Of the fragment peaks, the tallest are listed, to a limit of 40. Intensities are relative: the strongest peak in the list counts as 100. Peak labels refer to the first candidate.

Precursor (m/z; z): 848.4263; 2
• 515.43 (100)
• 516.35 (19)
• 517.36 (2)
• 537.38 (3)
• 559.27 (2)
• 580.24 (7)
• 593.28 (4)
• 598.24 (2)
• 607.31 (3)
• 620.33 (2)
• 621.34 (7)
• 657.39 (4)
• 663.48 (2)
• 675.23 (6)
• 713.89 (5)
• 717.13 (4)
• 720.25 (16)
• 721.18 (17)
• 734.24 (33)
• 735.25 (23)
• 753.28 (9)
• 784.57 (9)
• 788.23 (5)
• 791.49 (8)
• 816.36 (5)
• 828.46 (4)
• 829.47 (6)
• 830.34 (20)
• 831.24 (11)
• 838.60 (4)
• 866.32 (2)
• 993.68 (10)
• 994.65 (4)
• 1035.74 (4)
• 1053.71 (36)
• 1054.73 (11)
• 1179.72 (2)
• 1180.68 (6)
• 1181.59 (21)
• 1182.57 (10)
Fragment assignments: 621.34 y5, 791.49 y7, 1180.68 y10, 516.35 b5, 663.48 b6
Sequence: IGDMVFLEGIDSIMR [0.90]
Formula: C74H122N18O23S2
Error: +0.5 ppm
From protein: Probable GTPase-activating protein GYL1 (GYL1, Q04322)
Protein positions: 469-483
Observed mass: 1694.838 Da

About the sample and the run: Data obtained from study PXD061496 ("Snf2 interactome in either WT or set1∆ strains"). Sample source (organism): Saccharomyces cerevisiae. The study asks whether the histone H3K4 methyltransferase complex SET1C/COMPASS interacts with and methylates the SWI/SNF remodeler subunit Snf2 in vivo. GFP-tagged Snf2 was affinity-purified with GFP nanobodies from wild-type and set1 deletion yeast strains (three biological replicates each, plus untagged controls), and co-purifying proteins and modifications were identified by LC-MS/MS. Experimental condition: material: Snf2-GFP affinity purification; extract: GFP nanobody pull-down, in-gel trypsin digest. Digestion was done with trypsin. Spectrometer: Orbitrap Fusion. Low-resolution MS/MS; allow 0.5 m/z on fragment masses.